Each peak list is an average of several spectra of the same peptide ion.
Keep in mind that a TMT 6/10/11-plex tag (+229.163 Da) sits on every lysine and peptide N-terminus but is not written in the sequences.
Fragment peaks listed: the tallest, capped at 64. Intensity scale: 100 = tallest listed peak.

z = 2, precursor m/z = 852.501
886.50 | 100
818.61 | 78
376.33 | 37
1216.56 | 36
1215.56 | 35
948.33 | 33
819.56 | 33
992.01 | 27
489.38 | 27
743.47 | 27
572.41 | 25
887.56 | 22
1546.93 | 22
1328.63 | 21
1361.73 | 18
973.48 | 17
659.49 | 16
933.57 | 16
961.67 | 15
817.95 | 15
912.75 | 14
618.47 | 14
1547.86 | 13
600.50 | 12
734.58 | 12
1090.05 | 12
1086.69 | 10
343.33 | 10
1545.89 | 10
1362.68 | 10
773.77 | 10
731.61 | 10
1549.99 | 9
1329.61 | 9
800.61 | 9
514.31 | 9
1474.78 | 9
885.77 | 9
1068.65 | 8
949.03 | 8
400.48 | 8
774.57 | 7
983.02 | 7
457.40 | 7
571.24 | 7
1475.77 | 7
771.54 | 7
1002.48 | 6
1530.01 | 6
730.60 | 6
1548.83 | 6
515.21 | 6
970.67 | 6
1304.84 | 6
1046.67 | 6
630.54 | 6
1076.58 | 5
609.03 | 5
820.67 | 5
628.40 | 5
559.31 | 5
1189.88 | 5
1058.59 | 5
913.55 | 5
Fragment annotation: y1 +K = 376.33; y2 +I = 489.38; y3 +E = 618.47; y4 +I = 731.61; y5 +S = 818.61; y6 +D = 933.57; y7 +L = 1046.67; y11 = 1304.84; y12 +G = 1361.73; b1 +L = 343.33; b2 +G = 400.48; b3 +G = 457.40; b4 +G = 514.31; b5 +G = 571.24; b7 +SL = 771.54; b8 +D = 886.50; b9 +S = 973.48; b10 +I = 1086.69; b11 +E = 1215.56; b12 +I = 1328.63; y3-H2O = 600.50; y5-H2O = 800.61; b10-H2O = 1068.65; a7 = 743.47; a10 = 1058.59; y5 iso1 = 819.56; b8 iso1 = 887.56; b12 iso1 = 1329.61; y12 iso1 = 1362.68
First choice: LGGGGSLDSIEIK
Estimated confidence: 99%
Mods: only the fixed ones
Molecular formula: C69[13C]8H132N16[15N]2O24
Intensity explained: 59%
Bonds covered: 12 of 12
Stretches of unproven order: none

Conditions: The sample is from Zea mays. Fragmentation used: CID. Low-resolution MS/MS; allow 0.5 m/z on fragment masses.